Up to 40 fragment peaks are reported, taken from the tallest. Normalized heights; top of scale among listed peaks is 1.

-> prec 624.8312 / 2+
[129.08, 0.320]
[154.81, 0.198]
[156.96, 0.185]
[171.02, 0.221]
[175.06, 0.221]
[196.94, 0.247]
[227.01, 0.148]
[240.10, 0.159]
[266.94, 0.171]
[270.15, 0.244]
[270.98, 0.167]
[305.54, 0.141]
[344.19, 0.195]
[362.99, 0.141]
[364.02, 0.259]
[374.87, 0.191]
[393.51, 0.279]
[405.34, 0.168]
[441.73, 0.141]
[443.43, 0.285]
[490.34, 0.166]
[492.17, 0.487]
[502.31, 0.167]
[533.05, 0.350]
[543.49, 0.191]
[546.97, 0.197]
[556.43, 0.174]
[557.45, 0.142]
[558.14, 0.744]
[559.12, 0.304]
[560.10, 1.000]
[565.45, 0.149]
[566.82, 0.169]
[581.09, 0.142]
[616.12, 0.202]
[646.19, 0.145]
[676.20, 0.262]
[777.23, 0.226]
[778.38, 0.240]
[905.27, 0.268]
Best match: QSQQTSSLLTR (90%)
PTMs: none | Chemical formula: C50H89N17O20 | Theoretical neutral mass: 1247.6470 Da | Backbone bonds with an ion: 5 of 10 | Source protein: Zinc finger FYVE domain-containing protein 26 (ZFYVE26, Q68DK2) | Location: 1242-1252 | Residues whose order the peaks leave open: Q1-Q3, L8-T10
Matched peaks:
- y1-H2O, 156.96
- y1, 175.06
- b3, 344.19
- y4, 502.31
- y6, 676.20
- y7, 777.23
- y8, 905.27

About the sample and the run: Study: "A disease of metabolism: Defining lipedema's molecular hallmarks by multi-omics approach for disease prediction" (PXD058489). Sample: Homo sapiens. Conditions of this sample: run type: fraction series; material: subcutaneous adipose tissue; fraction: gel slice 1. Enzymatic digestion was performed using trypsin. Instrument | Orbitrap Fusion Lumos. Fragment masses are of low resolution, good to about 0.5 m/z.